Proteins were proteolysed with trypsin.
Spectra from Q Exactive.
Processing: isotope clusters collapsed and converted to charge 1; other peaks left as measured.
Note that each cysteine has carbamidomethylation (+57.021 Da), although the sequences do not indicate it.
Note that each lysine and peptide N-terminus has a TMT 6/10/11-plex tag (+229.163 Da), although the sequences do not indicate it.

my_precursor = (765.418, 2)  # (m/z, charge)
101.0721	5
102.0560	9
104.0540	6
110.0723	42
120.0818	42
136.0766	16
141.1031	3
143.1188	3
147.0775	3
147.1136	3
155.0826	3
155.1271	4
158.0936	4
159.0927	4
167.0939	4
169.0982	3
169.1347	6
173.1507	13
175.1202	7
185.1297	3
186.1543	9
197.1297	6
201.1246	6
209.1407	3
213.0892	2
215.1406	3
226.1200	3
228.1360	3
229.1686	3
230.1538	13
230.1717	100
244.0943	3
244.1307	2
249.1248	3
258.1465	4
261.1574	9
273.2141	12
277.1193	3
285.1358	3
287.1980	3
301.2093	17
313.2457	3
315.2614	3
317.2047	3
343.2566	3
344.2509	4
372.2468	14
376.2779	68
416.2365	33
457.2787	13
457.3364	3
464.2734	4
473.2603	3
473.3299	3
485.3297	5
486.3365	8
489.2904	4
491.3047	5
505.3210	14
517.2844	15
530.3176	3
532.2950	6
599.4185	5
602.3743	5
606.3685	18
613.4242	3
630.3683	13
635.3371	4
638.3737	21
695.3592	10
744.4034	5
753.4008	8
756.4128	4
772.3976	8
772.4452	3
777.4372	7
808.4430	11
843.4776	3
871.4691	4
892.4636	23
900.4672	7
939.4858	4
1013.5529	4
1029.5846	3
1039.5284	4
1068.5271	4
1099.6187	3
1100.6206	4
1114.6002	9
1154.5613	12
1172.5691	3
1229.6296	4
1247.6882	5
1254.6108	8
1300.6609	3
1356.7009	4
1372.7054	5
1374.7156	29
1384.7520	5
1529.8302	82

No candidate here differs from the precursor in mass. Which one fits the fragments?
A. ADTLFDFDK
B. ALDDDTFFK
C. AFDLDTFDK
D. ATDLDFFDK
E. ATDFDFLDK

A, namely ADTLFDFDK. Counting the matched b and y ions gives 16 for A, 4 for B, 8 for C, 12 for D and 8 for E.

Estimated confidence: 0.99
Assignments: y1 at 376.2779, y2 at 491.3047, y3 at 638.3737, y4 at 753.4008, y5 at 900.4672, y6 at 1013.5529, y7 at 1114.6002, y8 at 1229.6296, b1 at 301.2093, b2 at 416.2365, b3 at 517.2844, b4 at 630.3683, b5 at 777.4372, b6 at 892.4636, b7 at 1039.5284, b8 at 1154.5613, a1 at 273.2141, a3 at 489.2904, a4 at 602.3743, p-H2O++ at 756.4128, p at 1529.8302, F immonium at 120.0818, intact tag at 230.1717